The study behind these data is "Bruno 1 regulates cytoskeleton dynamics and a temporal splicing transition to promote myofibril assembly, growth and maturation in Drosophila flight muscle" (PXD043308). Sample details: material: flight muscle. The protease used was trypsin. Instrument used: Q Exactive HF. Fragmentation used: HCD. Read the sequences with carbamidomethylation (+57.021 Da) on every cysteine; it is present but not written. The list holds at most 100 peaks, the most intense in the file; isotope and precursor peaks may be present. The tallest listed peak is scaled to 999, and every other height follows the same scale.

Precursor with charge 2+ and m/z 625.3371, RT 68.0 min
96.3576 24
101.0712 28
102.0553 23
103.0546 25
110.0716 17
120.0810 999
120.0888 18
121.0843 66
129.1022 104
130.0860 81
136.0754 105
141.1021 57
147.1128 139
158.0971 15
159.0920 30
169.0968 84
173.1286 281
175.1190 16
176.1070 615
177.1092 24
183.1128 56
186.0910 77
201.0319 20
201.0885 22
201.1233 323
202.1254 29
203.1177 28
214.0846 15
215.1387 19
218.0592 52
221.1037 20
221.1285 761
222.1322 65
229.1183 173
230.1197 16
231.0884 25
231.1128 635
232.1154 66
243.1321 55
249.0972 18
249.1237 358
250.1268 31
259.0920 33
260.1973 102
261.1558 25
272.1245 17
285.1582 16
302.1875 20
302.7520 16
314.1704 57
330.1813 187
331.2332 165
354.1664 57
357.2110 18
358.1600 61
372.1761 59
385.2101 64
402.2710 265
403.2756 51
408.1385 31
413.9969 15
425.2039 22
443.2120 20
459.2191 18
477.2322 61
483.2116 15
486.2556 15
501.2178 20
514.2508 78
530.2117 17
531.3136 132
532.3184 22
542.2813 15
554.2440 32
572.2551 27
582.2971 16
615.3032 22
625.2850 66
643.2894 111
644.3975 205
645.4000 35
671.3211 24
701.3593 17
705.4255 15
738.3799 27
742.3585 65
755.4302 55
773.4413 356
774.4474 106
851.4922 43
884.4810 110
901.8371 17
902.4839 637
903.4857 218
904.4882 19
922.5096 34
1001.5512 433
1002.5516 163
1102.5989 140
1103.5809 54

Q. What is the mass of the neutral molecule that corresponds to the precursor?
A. Taking the proton mass 1.00728 off the m/z and then multiplying by 2 gives 1248.660 Da.

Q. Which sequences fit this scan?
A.
1. FTVEELEAALK | very high

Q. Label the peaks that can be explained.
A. 102.06 is imm(E), 120.08 is imm(F), 121.08 is imm(F) 13C, 129.10 is y(1)-H2O, 130.09 is y(1)-NH3, 147.11 is y(1), 173.13 is int TV-CO, 183.11 is int TV-H2O, 201.09 is int EA, 201.12 is int TV, 202.13 is int TV 13C, 215.14 is int EL-CO, 221.13 is a(2), 222.13 is a(2) 13C, 229.12 is int VE, 230.12 is int VE 13C, 231.11 is b(2)-H2O, 232.12 is b(2)-H2O 13C, 243.13 is int EL, 249.12 is b(2), 250.13 is b(2) 13C, 259.09 is int EE, 260.20 is y(2), 272.12 is int EAA, 314.17 is int LEA, 330.18 is b(3)-H2O, 331.23 is y(3), 354.17 is int EEL-H2O, 358.16 is int VEE, 372.18 is int EEL, 385.21 is int LEAA, 402.27 is y(4), 403.28 is y(4) 13C, 443.21 is int ELEA, 459.22 is b(4)-H2O, 477.23 is b(4), 501.22 is int EELE, 531.31 is y(5), 532.32 is y(5) 13C, 644.40 is y(6), 645.40 is y(6) 13C, 755.43 is y(7)-H2O, 773.44 is y(7), 774.45 is y(7) 13C, 902.48 is y(8), 903.49 is y(8) 13C, 904.49 is y(8) 13C2, 1001.55 is y(9), 1002.55 is y(9) 13C, 1102.60 is y(10)

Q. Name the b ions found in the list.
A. b2 and b4.

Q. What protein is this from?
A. E3 ubiquitin-protein ligase lubel (LUBEL, Q8IPJ3), residues 1054 to 1064.

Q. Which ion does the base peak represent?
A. That peak, m/z 120.0810, is imm(F): the immonium ion of phenylalanine.

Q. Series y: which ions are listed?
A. y1, y2, y3, y4, y5, y6, y7, y8, y9 and y10.